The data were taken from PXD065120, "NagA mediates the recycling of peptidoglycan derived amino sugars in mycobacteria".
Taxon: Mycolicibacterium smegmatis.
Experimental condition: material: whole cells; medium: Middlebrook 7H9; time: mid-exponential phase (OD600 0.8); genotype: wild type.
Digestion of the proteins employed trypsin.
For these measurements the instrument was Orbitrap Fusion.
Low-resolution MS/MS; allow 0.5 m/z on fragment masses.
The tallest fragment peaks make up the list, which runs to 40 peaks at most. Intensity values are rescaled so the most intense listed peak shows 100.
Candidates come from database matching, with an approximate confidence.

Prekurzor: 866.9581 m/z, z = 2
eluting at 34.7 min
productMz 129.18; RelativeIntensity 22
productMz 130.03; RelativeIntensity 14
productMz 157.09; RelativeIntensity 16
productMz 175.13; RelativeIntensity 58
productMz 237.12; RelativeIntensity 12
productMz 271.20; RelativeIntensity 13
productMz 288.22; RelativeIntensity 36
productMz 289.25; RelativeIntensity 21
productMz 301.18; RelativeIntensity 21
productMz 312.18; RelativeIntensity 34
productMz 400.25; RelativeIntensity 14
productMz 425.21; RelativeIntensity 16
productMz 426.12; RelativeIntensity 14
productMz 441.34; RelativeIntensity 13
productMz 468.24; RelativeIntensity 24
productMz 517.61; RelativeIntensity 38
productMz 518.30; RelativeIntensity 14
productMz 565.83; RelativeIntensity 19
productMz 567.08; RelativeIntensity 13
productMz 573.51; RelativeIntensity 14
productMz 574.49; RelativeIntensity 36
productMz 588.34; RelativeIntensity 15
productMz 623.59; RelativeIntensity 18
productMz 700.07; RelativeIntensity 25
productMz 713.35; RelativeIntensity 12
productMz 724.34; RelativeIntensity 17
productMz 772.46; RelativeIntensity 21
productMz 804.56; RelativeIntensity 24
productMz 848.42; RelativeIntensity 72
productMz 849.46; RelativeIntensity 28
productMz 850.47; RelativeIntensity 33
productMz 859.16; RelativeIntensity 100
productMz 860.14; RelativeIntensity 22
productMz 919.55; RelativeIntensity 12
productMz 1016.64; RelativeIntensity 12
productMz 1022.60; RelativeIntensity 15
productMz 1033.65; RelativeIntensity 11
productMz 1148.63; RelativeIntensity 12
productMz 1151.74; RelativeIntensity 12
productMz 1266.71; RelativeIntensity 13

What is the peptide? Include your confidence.
SSHRDEHLALVAELR
Confidence in the match: 0.99

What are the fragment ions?
157.09 b2-H2O or y1-H2O, 175.13 y1 or b2, 271.20 y2-NH3, 288.22 y2, 312.18 b3, 400.25 y3-NH3, 425.21 b7^2, 468.24 b4, 517.61 b9^2